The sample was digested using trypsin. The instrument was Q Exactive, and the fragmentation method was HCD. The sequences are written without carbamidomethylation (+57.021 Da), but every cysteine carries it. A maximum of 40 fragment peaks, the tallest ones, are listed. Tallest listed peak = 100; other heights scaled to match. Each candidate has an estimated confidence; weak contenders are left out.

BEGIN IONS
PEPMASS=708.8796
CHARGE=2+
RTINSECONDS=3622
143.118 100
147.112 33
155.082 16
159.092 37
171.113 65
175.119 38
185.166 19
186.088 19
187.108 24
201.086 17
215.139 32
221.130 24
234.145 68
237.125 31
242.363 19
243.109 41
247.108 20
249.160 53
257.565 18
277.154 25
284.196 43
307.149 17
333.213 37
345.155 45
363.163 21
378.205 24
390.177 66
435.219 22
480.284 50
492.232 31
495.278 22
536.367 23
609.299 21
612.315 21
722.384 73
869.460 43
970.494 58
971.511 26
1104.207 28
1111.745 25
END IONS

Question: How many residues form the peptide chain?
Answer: It has 13 residues.

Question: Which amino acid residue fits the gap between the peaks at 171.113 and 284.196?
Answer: The gap is 113.083, which matches leucine or isoleucine (L/I), residue mass 113.084.

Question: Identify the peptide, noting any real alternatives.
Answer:
1. GIIYTFGGQFVSK | confident, 99%

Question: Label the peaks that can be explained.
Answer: a2 = 143.12, y1 = 147.11, b2 = 171.11, internal GQ = 186.09, internal VS = 187.11, y2 = 234.15, internal GGQ = 243.11, internal IY-28 = 249.16, internal IY = 277.15, b3 = 284.20, y3 = 333.21, internal IYT = 378.21, internal FGGQ = 390.18, y4 = 480.28, y7 = 722.38, y8 = 869.46, y9 = 970.49

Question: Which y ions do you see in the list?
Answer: y1, y2, y3, y4, y7, y8 and y9.

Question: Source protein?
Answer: ATP citrate synthase (MMYC01_202379, A0A175W850), residues 78 to 90.

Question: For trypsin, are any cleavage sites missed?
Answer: Missed sites: 0.

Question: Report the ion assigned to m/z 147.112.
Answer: The peak at m/z 147.112 is the ion y1, which here means the last residue (K), charge 1+.